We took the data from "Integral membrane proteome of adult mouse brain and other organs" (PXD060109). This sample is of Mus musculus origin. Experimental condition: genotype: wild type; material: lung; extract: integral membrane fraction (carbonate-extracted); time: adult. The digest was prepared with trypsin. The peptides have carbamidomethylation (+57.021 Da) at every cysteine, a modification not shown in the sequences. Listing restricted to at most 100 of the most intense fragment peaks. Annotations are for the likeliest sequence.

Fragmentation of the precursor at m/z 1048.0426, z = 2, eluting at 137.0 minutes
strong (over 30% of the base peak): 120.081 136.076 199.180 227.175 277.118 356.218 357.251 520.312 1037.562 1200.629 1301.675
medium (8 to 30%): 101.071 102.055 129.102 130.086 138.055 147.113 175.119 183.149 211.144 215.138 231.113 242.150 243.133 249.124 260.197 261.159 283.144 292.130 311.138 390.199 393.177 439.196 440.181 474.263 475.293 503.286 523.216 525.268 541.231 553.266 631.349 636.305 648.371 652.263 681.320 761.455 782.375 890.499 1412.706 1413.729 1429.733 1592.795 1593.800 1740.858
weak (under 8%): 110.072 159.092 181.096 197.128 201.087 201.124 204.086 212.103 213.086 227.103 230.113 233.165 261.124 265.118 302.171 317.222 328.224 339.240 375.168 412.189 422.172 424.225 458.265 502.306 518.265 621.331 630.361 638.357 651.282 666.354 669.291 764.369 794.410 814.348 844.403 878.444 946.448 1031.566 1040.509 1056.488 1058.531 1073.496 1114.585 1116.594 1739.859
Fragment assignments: 147.113 = y1; 260.197 = y2; 357.251 = y3; 520.312 = y4; 648.371 = y5; 761.455 = y6; 890.499 = y7; 1037.562 = y8; 1200.629 = y9; 1301.675 = y10; 1429.733 = y11; 1592.795 = y12; 1739.859 = y13; 227.175 = b2; 356.218 = b3; 503.286 = b4; 666.354 = b5; 794.410 = b6; 129.102 = y1-H2O; 130.086 = y1-NH3; 339.240 = y3-H2O; 631.349 = y5-NH3; 1412.706 = y11-NH3; 1040.509 = b8-H2O; 199.180 = a2; 328.224 = a3; 475.293 = a4; 638.357 = a5; 183.149 = int(PL-CO); 211.144 = int(PL); 212.103 = int(QT-H2O); 215.138 = int(LE-CO); 230.113 = int(QT); 242.150 = int(IQ); 243.133 = int(LE); 249.124 = int(EF-CO); 261.124 = int(YP); 265.118 = int(TY); 277.118 = int(EF); 283.144 = int(FY-CO); 292.130 = int(YQ); 311.138 = int(FY); 375.168 = int(YQT-H2O); 390.199 = int(LEF); 393.177 = int(YQT); 412.189 = int(TYF); 422.172 = int(EFY-H2O); 439.196 = int(FYQ); 440.181 = int(EFY); 518.265 = int(FEIQ); 541.231 = int(TYFE); 553.266 = int(LEFY); 101.071 = Imm-Q; 102.055 = Imm-E; 120.081 = Imm-F; 136.076 = Imm-Y; 1593.800 = y12 13C
Suggested sequence: LLEFYQTYFEIQYPLK
How sure: near certain, 99%
Formula: C104H147N19O27 | Monoisotopic mass: 2094.0714 Da | Bond coverage: 14 of 15 | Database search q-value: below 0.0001 | Species: Mus musculus | Observed mass: 2094.071 Da | Order not fixed by the main ion series: none